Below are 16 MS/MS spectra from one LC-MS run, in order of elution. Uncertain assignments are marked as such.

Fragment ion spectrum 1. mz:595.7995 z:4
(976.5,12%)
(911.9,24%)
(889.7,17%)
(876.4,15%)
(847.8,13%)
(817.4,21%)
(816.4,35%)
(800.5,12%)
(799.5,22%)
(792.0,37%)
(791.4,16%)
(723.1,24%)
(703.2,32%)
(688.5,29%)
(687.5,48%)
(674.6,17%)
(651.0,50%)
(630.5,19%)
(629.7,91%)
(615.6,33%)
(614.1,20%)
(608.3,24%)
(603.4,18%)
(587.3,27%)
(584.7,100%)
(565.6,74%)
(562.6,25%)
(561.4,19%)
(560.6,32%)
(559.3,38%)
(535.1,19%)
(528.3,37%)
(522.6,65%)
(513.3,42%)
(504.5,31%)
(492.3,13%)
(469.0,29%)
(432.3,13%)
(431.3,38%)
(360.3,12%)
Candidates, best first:
1) (+229.16)-GTQSPVHALHFC(+57.02)EGAQAQGR [99%]
Cleavages seen: 12 of 19
Ions assigned: 360.3 -> y(3); 431.3 -> y(4); 432.3 -> y(4) M+1; 469.0 -> b(7)++ or b(11)+++; 504.5 -> b(8)++; 522.6 -> b(12)+++; 528.3 -> y(14)+++; 559.3 -> y(5); 562.6 -> y(10)++; 565.6 -> b(13)+++; 584.7 -> b(14)+++; 603.4 -> b(4); 608.3 -> b(15)+++; 629.7 -> b(10)++; 651.0 -> b(16)+++; 674.6 -> b(17)+++; 687.5 -> y(7) or y(12)++; 703.2 -> b(11)++; 723.1 -> y(13)++; 791.4 -> y(14)++; 799.5 -> b(6); 800.5 -> b(6) M+1; 816.4 -> y(8); 817.4 -> y(8) M+1; 847.8 -> b(13)++; 876.4 -> b(14)++; 889.7 -> y(16)++; 911.9 -> b(15)++; 976.5 -> y(9)

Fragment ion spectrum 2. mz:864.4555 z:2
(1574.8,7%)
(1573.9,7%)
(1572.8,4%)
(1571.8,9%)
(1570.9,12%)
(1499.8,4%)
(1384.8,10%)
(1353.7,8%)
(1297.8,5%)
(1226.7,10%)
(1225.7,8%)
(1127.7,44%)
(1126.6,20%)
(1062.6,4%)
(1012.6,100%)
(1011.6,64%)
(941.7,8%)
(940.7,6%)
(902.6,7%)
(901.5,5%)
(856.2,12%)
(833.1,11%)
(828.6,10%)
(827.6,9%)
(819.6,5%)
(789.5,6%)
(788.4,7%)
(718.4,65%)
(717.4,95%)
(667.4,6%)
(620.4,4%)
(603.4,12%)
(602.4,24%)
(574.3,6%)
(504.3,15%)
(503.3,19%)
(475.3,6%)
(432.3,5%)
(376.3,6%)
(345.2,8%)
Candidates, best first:
1) (+229.16)-DSAVN(+0.98)AIC(+57.02)YGAK(+229.16) [99%]
Cleavages seen: 9 of 11
Ions assigned: 345.2 -> b(1); 376.3 -> y(1); 432.3 -> b(2); 475.3 -> a(3); 503.3 -> b(3); 574.3 -> a(4); 602.4 -> b(4); 603.4 -> b(4) M+1; 667.4 -> y(4); 717.4 -> b(5); 788.4 -> b(6); 827.6 -> y(5); 901.5 -> b(7); 940.7 -> y(6); 1011.6 -> y(7); 1126.6 -> y(8); 1225.7 -> y(9)

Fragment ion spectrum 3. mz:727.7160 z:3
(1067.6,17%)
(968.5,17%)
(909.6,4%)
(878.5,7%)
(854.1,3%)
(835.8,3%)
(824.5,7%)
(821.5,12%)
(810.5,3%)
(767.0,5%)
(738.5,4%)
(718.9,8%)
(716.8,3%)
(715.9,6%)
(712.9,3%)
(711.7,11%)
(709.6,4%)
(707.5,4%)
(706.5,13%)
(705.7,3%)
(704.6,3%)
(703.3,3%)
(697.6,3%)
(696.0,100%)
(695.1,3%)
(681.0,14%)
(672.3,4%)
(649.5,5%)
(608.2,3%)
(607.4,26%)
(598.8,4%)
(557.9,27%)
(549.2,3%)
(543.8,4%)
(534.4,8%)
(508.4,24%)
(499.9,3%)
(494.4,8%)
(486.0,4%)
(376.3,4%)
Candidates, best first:
1) (+229.16)-FTTNANHVVFN(+0.98)GDGTK(+229.16) [99%]
Cleavages seen: 10 of 15
Ions assigned: 376.3 -> y(1); 508.4 -> b(7)++; 557.9 -> b(8)++; 607.4 -> b(9)++; 649.5 -> y(4); 681.0 -> b(10)++; 706.5 -> y(5); 707.5 -> y(5) M+1; 709.6 -> y(11)++; 738.5 -> b(11)++; 767.0 -> b(12)++; 821.5 -> y(6); 824.5 -> b(13)++; 878.5 -> b(6); 968.5 -> y(7); 1067.6 -> y(8)

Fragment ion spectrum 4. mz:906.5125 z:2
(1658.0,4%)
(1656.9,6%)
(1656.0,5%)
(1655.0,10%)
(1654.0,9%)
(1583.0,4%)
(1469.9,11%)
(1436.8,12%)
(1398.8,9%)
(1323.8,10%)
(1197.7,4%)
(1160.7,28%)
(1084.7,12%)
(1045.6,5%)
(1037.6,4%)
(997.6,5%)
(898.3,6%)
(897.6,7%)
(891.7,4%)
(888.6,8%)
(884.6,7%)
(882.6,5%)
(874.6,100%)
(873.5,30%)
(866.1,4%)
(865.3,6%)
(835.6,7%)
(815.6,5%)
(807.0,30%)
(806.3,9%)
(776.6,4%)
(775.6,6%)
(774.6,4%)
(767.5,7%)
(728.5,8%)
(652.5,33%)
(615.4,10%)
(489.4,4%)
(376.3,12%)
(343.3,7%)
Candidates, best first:
1) (+229.16)-LASNLSTEDYIK(+229.16) [99%]
Cleavages seen: 9 of 11
Ions assigned: 343.3 -> b(1); 376.3 -> y(1); 489.4 -> y(2); 615.4 -> b(4); 652.5 -> y(3); 728.5 -> b(5); 767.5 -> y(4); 815.6 -> b(6); 888.6 -> a(7); 897.6 -> parent-H2O++; 997.6 -> y(6); 1045.6 -> b(8); 1084.7 -> y(7); 1160.7 -> b(9); 1197.7 -> y(8); 1323.8 -> b(10); 1398.8 -> y(10); 1436.8 -> b(11); 1469.9 -> y(11)

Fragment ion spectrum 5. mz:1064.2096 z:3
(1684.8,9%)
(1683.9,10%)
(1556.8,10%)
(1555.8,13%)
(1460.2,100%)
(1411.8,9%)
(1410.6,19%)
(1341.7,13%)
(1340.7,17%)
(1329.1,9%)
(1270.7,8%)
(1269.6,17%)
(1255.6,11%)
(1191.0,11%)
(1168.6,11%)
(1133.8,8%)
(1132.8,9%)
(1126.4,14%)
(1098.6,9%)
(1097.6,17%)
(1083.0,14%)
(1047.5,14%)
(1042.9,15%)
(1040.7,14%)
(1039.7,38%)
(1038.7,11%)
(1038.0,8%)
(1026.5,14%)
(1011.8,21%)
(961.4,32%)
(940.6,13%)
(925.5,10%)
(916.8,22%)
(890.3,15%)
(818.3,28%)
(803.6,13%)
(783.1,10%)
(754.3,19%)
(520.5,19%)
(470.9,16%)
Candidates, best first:
1) (+229.16)-AASASSVHVPVSALGAGSAATAASEEM(+15.99)YVPR as its M+1 isotope [99%]
Cleavages seen: 17 of 30
Ions assigned: 470.9 -> b(8)++; 520.5 -> b(9)++; 754.3 -> b(14)++; 803.6 -> b(7); 818.3 -> b(16)++; 916.8 -> b(19)-H2O++; 925.5 -> b(19)++ or y(19)-H2O++; 940.6 -> b(8); 961.4 -> b(20)++; 1011.8 -> b(21)++; 1026.5 -> y(8); 1038.0 -> b(22)-H2O++; 1039.7 -> b(9); 1040.7 -> b(9) M+1; 1047.5 -> b(22)++; 1083.0 -> b(23)++; 1097.6 -> y(9); 1098.6 -> y(9) M+1; 1126.4 -> b(24)++; 1168.6 -> y(10); 1191.0 -> b(25)++; 1255.6 -> b(26)++; 1269.6 -> y(11); 1270.7 -> y(11) M+1; 1329.1 -> b(27)++; 1340.7 -> y(12); 1341.7 -> y(12) M+1; 1410.6 -> b(28)++; 1411.8 -> y(13); 1460.2 -> b(29)++; 1555.8 -> y(15); 1556.8 -> y(15) M+1; 1683.9 -> y(17); 1684.8 -> y(17) M+1

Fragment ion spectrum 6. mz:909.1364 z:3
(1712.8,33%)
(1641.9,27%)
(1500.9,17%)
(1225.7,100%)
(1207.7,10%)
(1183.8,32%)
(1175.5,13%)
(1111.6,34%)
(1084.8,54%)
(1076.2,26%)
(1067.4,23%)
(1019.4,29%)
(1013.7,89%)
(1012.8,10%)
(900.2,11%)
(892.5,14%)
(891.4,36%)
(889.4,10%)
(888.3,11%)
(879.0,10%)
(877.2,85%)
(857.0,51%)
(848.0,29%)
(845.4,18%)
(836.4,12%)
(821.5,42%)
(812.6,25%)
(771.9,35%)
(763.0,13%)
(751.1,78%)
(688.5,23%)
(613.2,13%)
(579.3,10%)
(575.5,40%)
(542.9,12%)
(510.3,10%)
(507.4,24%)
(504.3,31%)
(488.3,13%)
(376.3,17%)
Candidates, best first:
1) (+229.16)-GDVM(+15.99)STAC(+57.02)GTPGYVAPEVLAQK(+229.16) [90%]
Cleavages seen: 9 of 21
Ions assigned: 376.3 -> y(1); 504.3 -> y(2); 507.4 -> y(7)++; 542.9 -> y(8)++; 575.5 -> y(3); 688.5 -> y(4); 751.1 -> y(12)++; 763.0 -> b(13)-H2O++; 771.9 -> b(13)++; 812.6 -> b(14)-H2O++; 821.5 -> b(14)++; 836.4 -> b(6); 848.0 -> b(15)-H2O++; 857.0 -> b(15)++; 1013.7 -> y(7); 1019.4 -> b(18)++; 1067.4 -> b(19)-H2O++ or b(8); 1076.2 -> b(19)++; 1084.8 -> y(8); 1111.6 -> b(20)++; 1175.5 -> b(21)++; 1183.8 -> y(9); 1207.7 -> b(10)-H2O; 1225.7 -> b(10); 1500.9 -> y(12); 1641.9 -> b(14); 1712.8 -> b(15)

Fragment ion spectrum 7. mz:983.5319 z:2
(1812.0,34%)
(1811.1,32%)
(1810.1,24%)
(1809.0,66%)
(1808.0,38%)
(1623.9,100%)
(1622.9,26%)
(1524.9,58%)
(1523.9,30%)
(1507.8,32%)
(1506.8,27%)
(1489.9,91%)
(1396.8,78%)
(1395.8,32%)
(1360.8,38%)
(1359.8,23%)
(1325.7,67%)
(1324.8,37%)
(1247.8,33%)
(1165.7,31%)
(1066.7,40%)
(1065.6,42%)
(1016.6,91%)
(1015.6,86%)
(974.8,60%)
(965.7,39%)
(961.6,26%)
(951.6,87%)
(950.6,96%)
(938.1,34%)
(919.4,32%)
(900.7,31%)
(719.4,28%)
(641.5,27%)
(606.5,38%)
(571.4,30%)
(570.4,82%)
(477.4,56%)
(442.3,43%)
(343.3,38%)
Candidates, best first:
1) (+229.16)-IVQAC(+57.02)VDC(+57.02)ALETK(+229.16) as its M+1 isotope [99%]
Cleavages seen: 9 of 12
Ions assigned: 343.3 -> b(1); 442.3 -> b(2); 477.4 -> y(2); 570.4 -> b(3); 571.4 -> b(3) M+1; 606.5 -> y(3); 641.5 -> b(4); 719.4 -> y(4); 900.7 -> b(6); 950.6 -> y(6); 1015.6 -> b(7); 1065.6 -> y(7); 1324.8 -> y(9); 1359.8 -> b(10); 1395.8 -> y(10); 1506.8 -> y(11)-NH3; 1523.9 -> y(11); 1622.9 -> y(12)

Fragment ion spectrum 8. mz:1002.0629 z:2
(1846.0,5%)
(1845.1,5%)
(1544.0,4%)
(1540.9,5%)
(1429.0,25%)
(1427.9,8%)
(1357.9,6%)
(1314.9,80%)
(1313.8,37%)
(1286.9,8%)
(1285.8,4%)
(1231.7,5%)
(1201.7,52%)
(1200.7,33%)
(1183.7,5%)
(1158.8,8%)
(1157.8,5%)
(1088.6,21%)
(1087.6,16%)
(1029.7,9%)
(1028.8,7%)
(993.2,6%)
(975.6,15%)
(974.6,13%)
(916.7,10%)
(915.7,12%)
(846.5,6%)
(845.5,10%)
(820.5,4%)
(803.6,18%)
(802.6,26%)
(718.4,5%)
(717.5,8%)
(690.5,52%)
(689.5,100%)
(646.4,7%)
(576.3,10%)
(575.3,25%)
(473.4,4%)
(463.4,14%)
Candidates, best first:
1) (+229.16)-TEDAAQELLLPESK(+229.16) as its M+1 isotope [99%]
Cleavages seen: 9 of 13
Ions assigned: 463.4 -> y(2); 575.3 -> b(3); 576.3 -> b(3) M+1; 646.4 -> b(4); 689.5 -> y(4); 690.5 -> y(4) M+1; 717.5 -> b(5); 802.6 -> y(5); 845.5 -> b(6); 846.5 -> b(6) M+1; 915.7 -> y(6); 974.6 -> b(7); 1028.8 -> y(7); 1087.6 -> b(8); 1157.8 -> y(8); 1183.7 -> b(9)-NH3; 1200.7 -> b(9); 1313.8 -> b(10); 1427.9 -> y(11)

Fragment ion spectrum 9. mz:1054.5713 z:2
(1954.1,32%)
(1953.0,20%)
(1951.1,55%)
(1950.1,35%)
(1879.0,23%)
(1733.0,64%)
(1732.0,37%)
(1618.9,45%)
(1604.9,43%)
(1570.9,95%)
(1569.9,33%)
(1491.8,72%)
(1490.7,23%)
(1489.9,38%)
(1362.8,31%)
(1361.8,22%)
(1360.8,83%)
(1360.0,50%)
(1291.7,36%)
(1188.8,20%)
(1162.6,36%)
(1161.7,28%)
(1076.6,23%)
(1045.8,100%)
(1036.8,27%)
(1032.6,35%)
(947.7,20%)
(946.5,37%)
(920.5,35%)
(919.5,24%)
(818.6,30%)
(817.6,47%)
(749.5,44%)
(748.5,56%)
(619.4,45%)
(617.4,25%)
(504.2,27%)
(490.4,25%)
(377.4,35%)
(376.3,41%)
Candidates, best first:
1) (+229.16)-FLEEGN(+0.98)LEEAEIQK(+229.16) [60%]
2) (+229.16)-FLEEGNLEEAEIQK(+229.16) as its M+1 isotope [30%]
The extra dalton could be deamidation or an isotope peak.
Ions assigned, taking the likeliest candidate: 376.3 -> y(1); 490.4 -> b(2); 504.2 -> y(2); 617.4 -> y(3); 619.4 -> b(3); 748.5 -> b(4); 817.6 -> y(5); 818.6 -> y(5) M+1; 920.5 -> b(6); 946.5 -> y(6); 947.7 -> y(6) M+1; 1045.8 -> parent-H2O++; 1162.6 -> b(8); 1188.8 -> y(8); 1291.7 -> b(9); 1360.8 -> y(10); 1361.8 -> y(10) M+1; 1362.8 -> b(10); 1489.9 -> y(11); 1490.7 -> y(11) M+1; 1491.8 -> b(11); 1604.9 -> b(12); 1618.9 -> y(12); 1732.0 -> y(13); 1733.0 -> b(13)

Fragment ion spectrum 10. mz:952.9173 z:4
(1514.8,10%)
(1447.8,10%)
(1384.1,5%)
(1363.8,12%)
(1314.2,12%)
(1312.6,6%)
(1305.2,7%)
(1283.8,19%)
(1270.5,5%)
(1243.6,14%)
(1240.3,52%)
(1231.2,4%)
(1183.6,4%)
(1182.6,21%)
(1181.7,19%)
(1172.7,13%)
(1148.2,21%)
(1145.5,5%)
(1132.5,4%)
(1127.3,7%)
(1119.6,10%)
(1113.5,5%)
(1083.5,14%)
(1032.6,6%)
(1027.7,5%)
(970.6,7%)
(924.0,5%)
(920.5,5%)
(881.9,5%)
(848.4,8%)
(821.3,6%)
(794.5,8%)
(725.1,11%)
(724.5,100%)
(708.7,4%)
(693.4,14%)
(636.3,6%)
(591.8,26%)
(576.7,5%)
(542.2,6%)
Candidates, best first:
1) (+229.16)-QASTGS(+79.97)ELC(+57.02)SPSPGSGSFGEEPPAPQYTGPFC(+57.02)GR [40%]
2) (+229.16)-QAS(+79.97)TGSELC(+57.02)SPSPGSGSFGEEPPAPQYTGPFC(+57.02)GR [30%]
3) (+229.16)-QAST(+79.97)GSELC(+57.02)SPSPGSGSFGEEPPAPQYTGPFC(+57.02)GR [10%]
4) something unlisted [20%]
The site of the modification is ambiguous.
Ions assigned, taking the likeliest candidate: 591.8 -> y(10)++; 636.3 -> y(5); 693.4 -> y(6); 724.5 -> y(13)++; 794.5 -> y(7); 881.9 -> y(16)++; 970.6 -> b(7); 1027.7 -> y(19)++; 1083.5 -> b(8); 1132.5 -> b(21)-H3PO4++; 1145.5 -> b(9)-H3PO4; 1148.2 -> y(22)++; 1172.7 -> b(21)-H2O++; 1182.6 -> y(10); 1183.6 -> y(10) M+1; 1231.2 -> y(24)-H2O++; 1240.3 -> y(24)++; 1243.6 -> b(9); 1283.8 -> y(25)++; 1305.2 -> b(24)-H2O++; 1312.6 -> b(10)-H2O; 1363.8 -> y(26)++; 1447.8 -> y(13); 1514.8 -> b(12)

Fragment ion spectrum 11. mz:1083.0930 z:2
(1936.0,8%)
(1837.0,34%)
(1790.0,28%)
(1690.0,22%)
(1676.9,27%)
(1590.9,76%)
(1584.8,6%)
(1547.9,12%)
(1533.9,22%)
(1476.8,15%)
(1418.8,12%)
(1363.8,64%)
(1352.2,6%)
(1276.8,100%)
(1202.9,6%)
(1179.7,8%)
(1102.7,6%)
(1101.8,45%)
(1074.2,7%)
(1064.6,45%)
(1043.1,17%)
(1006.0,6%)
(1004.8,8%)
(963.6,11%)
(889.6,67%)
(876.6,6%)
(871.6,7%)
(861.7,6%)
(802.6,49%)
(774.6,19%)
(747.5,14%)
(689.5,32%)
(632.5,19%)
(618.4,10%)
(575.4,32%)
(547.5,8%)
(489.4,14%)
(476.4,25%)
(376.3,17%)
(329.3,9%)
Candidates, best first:
1) (+229.16)-VFVGGLSPDTSEEQ(+0.98)IK(+229.16) [99%]
Cleavages seen: 15 of 15
Ions assigned: 329.3 -> b(1); 376.3 -> y(1); 476.4 -> b(2); 489.4 -> y(2); 547.5 -> a(3); 575.4 -> b(3); 618.4 -> y(3); 632.5 -> b(4); 689.5 -> b(5); 747.5 -> y(4); 774.6 -> a(6); 802.6 -> b(6); 861.7 -> a(7); 871.6 -> b(7)-H2O; 876.6 -> y(5); 889.6 -> b(7); 963.6 -> y(6); 1064.6 -> y(7); 1074.2 -> parent-H2O++; 1101.8 -> b(9); 1102.7 -> b(9) M+1; 1179.7 -> y(8); 1202.9 -> b(10); 1276.8 -> y(9); 1363.8 -> y(10); 1418.8 -> b(12); 1476.8 -> y(11); 1533.9 -> y(12); 1547.9 -> b(13); 1590.9 -> y(13); 1676.9 -> b(14); 1690.0 -> y(14); 1790.0 -> b(15); 1837.0 -> y(15)

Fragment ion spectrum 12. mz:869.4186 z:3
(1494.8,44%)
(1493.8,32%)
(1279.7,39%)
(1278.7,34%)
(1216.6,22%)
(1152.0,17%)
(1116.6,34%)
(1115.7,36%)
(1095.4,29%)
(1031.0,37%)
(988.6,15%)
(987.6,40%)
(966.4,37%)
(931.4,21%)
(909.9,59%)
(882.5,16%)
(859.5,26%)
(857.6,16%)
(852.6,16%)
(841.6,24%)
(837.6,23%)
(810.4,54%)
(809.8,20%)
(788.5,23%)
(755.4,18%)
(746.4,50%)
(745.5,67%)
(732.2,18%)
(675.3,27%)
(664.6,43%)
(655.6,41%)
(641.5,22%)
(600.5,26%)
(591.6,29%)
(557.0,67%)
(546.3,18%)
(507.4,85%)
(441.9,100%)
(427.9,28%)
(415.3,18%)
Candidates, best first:
1) (+229.16)-SESPDHMVSQ(+0.98)YQQALEEIER [80%]
2) (+229.16)-SESPDHMVSQYQ(+0.98)QALEEIER [10%]
3) something unlisted [10%]
Ions assigned, taking the likeliest candidate: 441.9 -> b(6)++; 507.4 -> b(7)++; 546.3 -> y(4); 557.0 -> b(8)++; 600.5 -> b(9)++; 675.3 -> y(5); 745.5 -> b(5); 788.5 -> y(6); 810.4 -> b(12)++; 841.6 -> y(7)-H2O; 859.5 -> y(7); 882.5 -> b(6); 909.9 -> b(14)++; 931.4 -> y(15)++; 966.4 -> b(15)++; 987.6 -> y(8); 988.6 -> y(8) M+1; 1031.0 -> b(16)++; 1095.4 -> b(17)++; 1115.7 -> y(9); 1152.0 -> b(18)++; 1216.6 -> b(19)++; 1278.7 -> y(10); 1494.8 -> y(12)

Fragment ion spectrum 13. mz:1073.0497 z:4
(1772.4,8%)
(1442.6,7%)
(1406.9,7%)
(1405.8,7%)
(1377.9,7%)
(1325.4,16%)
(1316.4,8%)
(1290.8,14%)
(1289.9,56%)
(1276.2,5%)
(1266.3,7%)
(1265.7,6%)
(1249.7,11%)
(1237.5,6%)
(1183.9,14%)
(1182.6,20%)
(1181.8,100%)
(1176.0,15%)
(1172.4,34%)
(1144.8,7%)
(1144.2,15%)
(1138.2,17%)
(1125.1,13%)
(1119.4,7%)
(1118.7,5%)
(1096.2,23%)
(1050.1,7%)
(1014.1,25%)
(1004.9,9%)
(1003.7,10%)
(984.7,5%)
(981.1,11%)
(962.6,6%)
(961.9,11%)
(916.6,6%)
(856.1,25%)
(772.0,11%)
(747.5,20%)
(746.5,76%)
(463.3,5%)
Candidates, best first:
1) (+229.16)-LGEAAALENNTGSEATGPSRPLPDAPHGVMDSGLPWSK(+229.16) as its M+1 isotope [90%]
Cleavages seen: 16 of 37
Ions assigned: 463.3 -> y(2); 746.5 -> y(4); 747.5 -> y(4) M+1; 772.0 -> y(12)++; 856.1 -> y(14)++; 916.6 -> y(6); 961.9 -> b(27)+++ or y(16)++; 981.1 -> b(28)+++; 984.7 -> b(8); 1003.7 -> y(7); 1014.1 -> b(29)+++; 1096.2 -> b(31)+++; 1118.7 -> y(8); 1125.1 -> b(32)+++; 1144.2 -> b(33)+++; 1181.8 -> b(34)+++; 1183.9 -> b(22)++; 1237.5 -> y(21)++; 1249.7 -> y(9); 1265.7 -> y(22)++; 1276.2 -> b(36)+++; 1289.9 -> b(24)++; 1325.4 -> b(25)++; 1405.8 -> y(11); 1406.9 -> y(11) M+1; 1442.6 -> b(27)++; 1772.4 -> b(34)++

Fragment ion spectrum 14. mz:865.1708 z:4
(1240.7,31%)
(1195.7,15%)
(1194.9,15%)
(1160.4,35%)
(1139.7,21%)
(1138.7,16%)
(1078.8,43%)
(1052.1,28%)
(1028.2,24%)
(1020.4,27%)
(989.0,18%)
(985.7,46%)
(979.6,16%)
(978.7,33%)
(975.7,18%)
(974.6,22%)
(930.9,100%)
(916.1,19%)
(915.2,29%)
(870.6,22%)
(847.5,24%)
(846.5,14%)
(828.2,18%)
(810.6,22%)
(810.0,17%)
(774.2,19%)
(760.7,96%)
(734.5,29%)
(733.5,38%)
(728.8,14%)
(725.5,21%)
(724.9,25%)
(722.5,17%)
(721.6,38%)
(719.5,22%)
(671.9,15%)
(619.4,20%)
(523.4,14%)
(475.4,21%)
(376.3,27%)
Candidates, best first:
1) (+229.16)-SHGSTSQMPEALQASDLWYC(+57.02)PDGSFVK(+229.16) as its M+1 isotope [80%]
2) something unlisted [20%]
Ions assigned: 376.3 -> y(1); 475.4 -> y(2); 523.4 -> b(8)++; 671.9 -> b(11)++; 728.8 -> b(12)++; 828.2 -> b(14)++; 978.7 -> y(7); 979.6 -> y(7) M+1; 985.7 -> b(17)++; 1078.8 -> b(18)++; 1138.7 -> y(8); 1160.4 -> b(19)++

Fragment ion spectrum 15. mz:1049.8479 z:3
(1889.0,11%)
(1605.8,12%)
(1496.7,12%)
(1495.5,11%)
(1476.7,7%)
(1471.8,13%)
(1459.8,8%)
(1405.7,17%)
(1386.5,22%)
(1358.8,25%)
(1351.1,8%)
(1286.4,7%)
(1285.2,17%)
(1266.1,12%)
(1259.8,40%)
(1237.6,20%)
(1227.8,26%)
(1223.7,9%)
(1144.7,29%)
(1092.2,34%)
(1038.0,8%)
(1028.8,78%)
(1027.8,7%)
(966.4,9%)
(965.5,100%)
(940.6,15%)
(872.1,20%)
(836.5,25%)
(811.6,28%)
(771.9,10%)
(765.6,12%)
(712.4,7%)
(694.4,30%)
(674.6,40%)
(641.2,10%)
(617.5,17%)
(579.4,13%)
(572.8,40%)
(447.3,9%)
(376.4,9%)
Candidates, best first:
1) (+229.16)-FSDDAAEPNNDAEALVN(+0.98)GFEHGGLAK(+229.16) [99%]
Cleavages seen: 17 of 25
Ions assigned: 376.4 -> y(1); 447.3 -> y(2); 572.8 -> y(9)++; 579.4 -> b(3); 617.5 -> y(4); 674.6 -> y(5); 694.4 -> b(4); 765.6 -> b(5) or y(20)-H2O+++; 811.6 -> y(6); 836.5 -> b(6) or y(14)++; 872.1 -> y(15)++; 940.6 -> y(7); 965.5 -> b(7); 966.4 -> b(7) M+1; 1092.2 -> y(19)++; 1144.7 -> y(9); 1227.8 -> y(22)++; 1237.6 -> b(21)++; 1259.8 -> y(10); 1266.1 -> b(22)++; 1285.2 -> y(23)++; 1286.4 -> b(23)-NH3++; 1351.1 -> b(24)++; 1358.8 -> y(11); 1386.5 -> y(25)++; 1405.7 -> b(11); 1459.8 -> b(12)-NH3; 1471.8 -> y(12); 1476.7 -> b(12); 1605.8 -> b(13); 1889.0 -> b(16)

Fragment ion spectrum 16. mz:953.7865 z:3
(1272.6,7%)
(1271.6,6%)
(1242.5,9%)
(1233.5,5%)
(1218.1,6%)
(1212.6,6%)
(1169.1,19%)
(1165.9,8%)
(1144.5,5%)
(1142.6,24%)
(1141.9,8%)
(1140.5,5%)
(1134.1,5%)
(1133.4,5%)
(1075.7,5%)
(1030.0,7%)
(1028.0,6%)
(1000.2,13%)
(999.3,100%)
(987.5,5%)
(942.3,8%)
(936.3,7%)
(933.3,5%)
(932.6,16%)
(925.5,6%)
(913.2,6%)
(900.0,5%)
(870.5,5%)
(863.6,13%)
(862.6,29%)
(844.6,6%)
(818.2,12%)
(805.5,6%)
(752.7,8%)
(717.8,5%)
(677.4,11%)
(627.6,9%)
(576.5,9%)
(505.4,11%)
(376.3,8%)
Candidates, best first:
1) (+229.16)-QIC(+57.02)NMYTMYSMMNVGQTAEK(+229.16) as its M+1 isotope [85%]
2) something unlisted [15%]
Cleavages seen: 9 of 19
Ions assigned: 376.3 -> y(1); 505.4 -> y(2); 576.5 -> y(3); 677.4 -> y(4); 805.5 -> y(5); 818.2 -> b(11)-H2O++; 844.6 -> y(6)-H2O; 862.6 -> y(6); 863.6 -> y(6) M+1; 999.3 -> b(14)++; 1075.7 -> y(8); 1140.5 -> b(7); 1141.9 -> b(17)++; 1271.6 -> b(8)

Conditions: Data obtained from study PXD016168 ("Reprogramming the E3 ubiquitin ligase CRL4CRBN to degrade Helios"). organism=Homo sapiens. Conditions of this sample: run type: fraction series; strain: Jurkat; material: cells; health: T-cell acute lymphoblastic leukemia cell line; time: 4 hours; tmt channels: vehicle (DMSO) x3, ALV1 1 µM, ALV2 1 µM; fraction: 12. Enzyme: trypsin. How were the spectra acquired? On Orbitrap Fusion Lumos, using CID. MS2 resolution: low (0.5 m/z tolerance).